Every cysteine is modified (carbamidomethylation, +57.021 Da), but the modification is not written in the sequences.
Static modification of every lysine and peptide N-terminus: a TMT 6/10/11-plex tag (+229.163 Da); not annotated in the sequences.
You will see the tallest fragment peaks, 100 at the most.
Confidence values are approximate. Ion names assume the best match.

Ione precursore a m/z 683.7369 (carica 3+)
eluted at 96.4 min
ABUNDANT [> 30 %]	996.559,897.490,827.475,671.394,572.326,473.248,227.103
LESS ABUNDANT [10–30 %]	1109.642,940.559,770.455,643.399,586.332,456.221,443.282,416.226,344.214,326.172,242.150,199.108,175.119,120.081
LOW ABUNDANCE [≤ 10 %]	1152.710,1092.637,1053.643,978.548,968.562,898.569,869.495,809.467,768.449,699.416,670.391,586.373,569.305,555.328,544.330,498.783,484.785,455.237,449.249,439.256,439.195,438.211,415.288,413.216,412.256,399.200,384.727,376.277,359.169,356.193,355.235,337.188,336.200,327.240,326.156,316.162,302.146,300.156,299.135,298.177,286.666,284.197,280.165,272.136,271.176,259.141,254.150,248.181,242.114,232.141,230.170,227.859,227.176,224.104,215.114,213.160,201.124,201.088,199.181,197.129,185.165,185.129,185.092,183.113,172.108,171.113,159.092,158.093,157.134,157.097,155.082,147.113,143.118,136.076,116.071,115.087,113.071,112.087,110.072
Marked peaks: y1 +R at 175.119, y2 +G at 232.141, y4 +PS at 416.226, y5 +G at 473.248, y6 +L at 586.332, y7 +I at 699.416, y8 +A at 770.455, y9 +G at 827.475, y10 +I at 940.559, y11 +I at 1053.643, y12 +V at 1152.710, b1 +N at 344.214, b2 +V at 443.282, b3 +E at 572.326, b4 +V at 671.394, b5 +P at 768.449, b6 +E at 897.490, b7 +V at 996.559, b8 +I at 1109.642, y1-NH3 at 158.093, y2-NH3 at 215.114, y3-NH3 at 302.146, y4-NH3 at 399.200, y5-H2O at 455.237, y5-NH3 at 456.221, y6-NH3 at 569.305, y9-H2O at 809.467, b7-H2O at 978.548, a2 at 415.288, a3 at 544.330, a4 at 643.399, a6 at 869.495, a7 at 968.562, internal-IG-CO at 143.118, internal-GP at 155.082, internal-PS-CO at 157.097, internal-AI-CO at 157.134, internal-IG at 171.113, internal-PS at 185.092, internal-AI at 185.129, internal-VI-CO at 185.165, internal-VP at 197.129, internal-PE-CO at 199.108, internal-II-CO at 199.181, internal-VI at 213.160, internal-GPS-H2O at 224.104, internal-PE at 227.103, internal-II at 227.176, internal-GPS at 242.114, internal-IGA at 242.150, internal-IIG at 284.197, internal-GPSG at 299.135, internal-EVP at 326.172, internal-IIGA at 355.235, internal-PEVI at 439.256, imm. R-NH3 at 112.087, cleaved tag at 230.170
Best hit: NVEVPEVIIGAILGPSGR 99%
Mods: only the fixed ones; Theoretical neutral mass: 2048.1833 Da; Precursor error: +2.7 ppm; Order not fixed by the main ion series: P15-S16

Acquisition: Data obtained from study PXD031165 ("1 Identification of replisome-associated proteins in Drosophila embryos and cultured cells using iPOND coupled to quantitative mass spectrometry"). Sampled organism(s): Drosophila melanogaster. iPOND (isolation of proteins on nascent DNA) coupled to TMT quantitative proteomics was used to identify replication fork-associated proteins in post-MZT Drosophila embryos and cultured S2 cells. EdU pulse-labelled samples were compared with thymidine chase controls across biological replicates multiplexed in one TMT experiment per system. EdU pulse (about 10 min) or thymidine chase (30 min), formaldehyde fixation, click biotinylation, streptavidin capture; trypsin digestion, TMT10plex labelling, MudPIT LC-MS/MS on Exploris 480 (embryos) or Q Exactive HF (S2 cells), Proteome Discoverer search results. Enzyme: trypsin. Ions fragmented via HCD.